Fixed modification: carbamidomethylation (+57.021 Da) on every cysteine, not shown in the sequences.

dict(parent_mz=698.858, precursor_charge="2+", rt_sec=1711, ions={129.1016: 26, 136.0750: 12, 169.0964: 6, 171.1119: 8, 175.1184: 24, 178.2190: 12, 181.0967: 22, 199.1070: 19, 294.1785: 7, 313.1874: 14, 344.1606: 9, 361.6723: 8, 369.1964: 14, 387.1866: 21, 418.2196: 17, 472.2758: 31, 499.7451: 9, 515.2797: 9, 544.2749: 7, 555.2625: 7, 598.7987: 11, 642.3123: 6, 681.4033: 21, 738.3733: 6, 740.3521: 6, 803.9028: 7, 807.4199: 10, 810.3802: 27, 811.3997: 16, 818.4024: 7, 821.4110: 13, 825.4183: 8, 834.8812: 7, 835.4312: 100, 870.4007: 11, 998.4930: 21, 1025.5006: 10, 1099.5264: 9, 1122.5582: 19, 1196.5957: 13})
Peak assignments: 175.1184 -> y1 +R, 738.3733 -> y6, 835.4312 -> y7 +P, 418.2196 -> y7^2, 998.4930 -> y8 +Y, 499.7451 -> y8^2, 1099.5264 -> y9 +T, 1196.5957 -> y10 +P, 598.7987 -> y10^2, 642.3123 -> y11^2 +S, 818.4024 -> y7-NH3, 544.2749 -> b5-H2O, 136.0750 -> Y immonium
Assignment: LSPTYPAAHHFR
Reliability: very high
Lower-ranked matches: n/a
Mods: none
Theoretical neutral mass: 1395.7048 Da
Bond coverage: 7 of 11
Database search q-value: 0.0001
Source protein: Sphingomyelin phosphodiesterase 2 (SMPD2, O60906)
Organism: Homo sapiens
Precursor neutral mass: 1395.701 Da

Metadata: The origin of the sample is Homo sapiens. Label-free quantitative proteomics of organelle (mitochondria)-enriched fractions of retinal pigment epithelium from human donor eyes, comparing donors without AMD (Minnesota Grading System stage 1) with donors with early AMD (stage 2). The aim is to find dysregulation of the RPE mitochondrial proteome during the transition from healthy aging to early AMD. Experimental condition: material: retinal pigment epithelium, organelle-enriched fraction; clinical group: early AMD (Minnesota Grading System stage 2). The peptides result from digestion with trypsin. Mass spectrometer used: Orbitrap Fusion Lumos.